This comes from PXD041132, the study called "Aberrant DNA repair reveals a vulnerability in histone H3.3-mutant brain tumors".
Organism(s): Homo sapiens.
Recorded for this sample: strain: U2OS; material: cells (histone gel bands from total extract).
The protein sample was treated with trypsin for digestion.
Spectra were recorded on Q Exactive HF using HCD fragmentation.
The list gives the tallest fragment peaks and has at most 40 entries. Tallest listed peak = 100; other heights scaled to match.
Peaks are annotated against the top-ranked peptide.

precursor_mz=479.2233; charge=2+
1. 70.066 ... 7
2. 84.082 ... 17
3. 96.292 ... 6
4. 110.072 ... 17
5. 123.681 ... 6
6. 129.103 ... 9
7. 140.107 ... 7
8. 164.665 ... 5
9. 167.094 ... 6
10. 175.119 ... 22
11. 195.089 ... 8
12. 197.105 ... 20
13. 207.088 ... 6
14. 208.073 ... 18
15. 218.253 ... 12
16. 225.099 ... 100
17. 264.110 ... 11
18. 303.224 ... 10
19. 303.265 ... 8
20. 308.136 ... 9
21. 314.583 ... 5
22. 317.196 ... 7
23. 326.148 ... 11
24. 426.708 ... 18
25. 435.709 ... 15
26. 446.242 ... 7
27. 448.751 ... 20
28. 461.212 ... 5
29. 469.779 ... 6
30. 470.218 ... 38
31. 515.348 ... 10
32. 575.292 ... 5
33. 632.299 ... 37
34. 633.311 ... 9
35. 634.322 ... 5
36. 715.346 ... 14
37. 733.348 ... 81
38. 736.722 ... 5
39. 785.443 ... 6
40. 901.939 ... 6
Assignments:
110.072 → imm(H)
175.119 → y(1)
197.105 → a(2)
207.088 → b(2)-H2O
225.099 → b(2)
308.136 → b(3)-H2O
317.196 → y(3)
326.148 → b(3)
426.708 → y(8)-H2O^2+
435.709 → y(8)^2+
446.242 → y(4)
470.218 → prec-H2O^2+
632.299 → y(6)
715.346 → y(7)-H2O
733.348 → y(7)
Candidate peptides:
* SHTGEEAAR (confident)
Modifications: none | Elemental formula: C37H60N14O16 | Calculated mass: 956.4312 Da | Protein's organism: Homo sapiens | Observed mass: 956.432 Da | Order not shown by the fragments: G4-E5